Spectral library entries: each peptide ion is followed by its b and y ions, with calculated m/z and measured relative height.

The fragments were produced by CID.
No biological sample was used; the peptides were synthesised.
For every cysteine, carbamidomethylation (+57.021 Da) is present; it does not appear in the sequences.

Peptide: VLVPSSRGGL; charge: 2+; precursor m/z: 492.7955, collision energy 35
213.16: 36 [b2]; 312.23: 38 [b3]; 337.19: 21 [y7 2+]; 386.72: 32 [y8 2+]; 427.25: 1 [b9 2+]
673.36: 100 [y7]; 772.43: 15 [y8]

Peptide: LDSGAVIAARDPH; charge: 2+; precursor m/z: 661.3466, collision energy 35
253.13: 25 [y2]; 444.21: 4 [b5]; 503.78: 1 [y10 2+]; 524.26: 4 [y4]; 543.28: 5 [b6]
547.29: 2 [y11 2+]; 595.29: 9 [y5]; 666.33: 4 [y6]; 727.40: 2 [b8]; 779.42: 16 [y7]
878.48: 6 [y8]; 954.54: 6 [b10]; 1069.56: 100 [b11]; 1093.57: 1 [y11]; 1166.62: 2 [b12]

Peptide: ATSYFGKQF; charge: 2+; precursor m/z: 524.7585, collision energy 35
166.09: 29 [y1]; 173.09: 11 [b2]; 260.12: 2 [b3]; 294.14: 12 [y2]; 313.67: 2 [y5 2+]
378.19: 6 [b7 2+]; 395.20: 11 [y6 2+]; 422.24: 14 [y3]; 423.19: 15 [b4]; 438.72: 16 [y7 2+]
442.22: 23 [b8 2+]; 479.26: 63 [y4]; 489.24: 17 [y8 2+]; 570.26: 21 [b5]; 626.33: 68 [y5]
627.28: 26 [b6]; 755.37: 29 [b7]; 789.39: 19 [y6]; 876.43: 49 [y7]; 883.43: 100 [b8]

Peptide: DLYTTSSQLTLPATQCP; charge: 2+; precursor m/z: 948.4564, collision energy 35
276.10: 1 [y2]; 493.23: 1 [b4]; 505.21: 2 [y4]; 576.24: 2 [y5]; 673.30: 100 [y6]
681.31: 2 [b6]; 768.34: 2 [b7]; 786.38: 18 [y7]; 887.43: 12 [y8]; 896.40: 9 [b8]
1000.51: 7 [y9]; 1009.48: 11 [b9]; 1110.53: 15 [b10]; 1128.57: 2 [y10]; 1215.60: 2 [y11]
1223.62: 51 [b11]; 1302.64: 2 [y12]; 1391.71: 3 [b13]; 1403.68: 1 [y13]; 1620.81: 2 [b15]

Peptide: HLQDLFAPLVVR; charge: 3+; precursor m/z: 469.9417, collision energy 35
274.19: 4 [y2]; 292.20: 100 [y5 2+]; 304.16: 5 [b5 2+]; 327.72: 32 [y6 2+]; 373.26: 11 [y3]
377.70: 32 [b6 2+]; 379.21: 1 [b3]; 401.25: 14 [y7 2+]; 413.22: 100 [b7 2+]; 461.74: 3 [b8 2+]
486.34: 7 [y4]; 494.24: 7 [b4]; 518.28: 4 [b9 2+]; 567.82: 5 [b10 2+]; 583.39: 87 [y5]
607.32: 24 [b5]; 617.35: 2 [b11 2+]; 654.43: 15 [y6]; 754.39: 34 [b6]; 801.50: 7 [y7]
825.43: 32 [b7]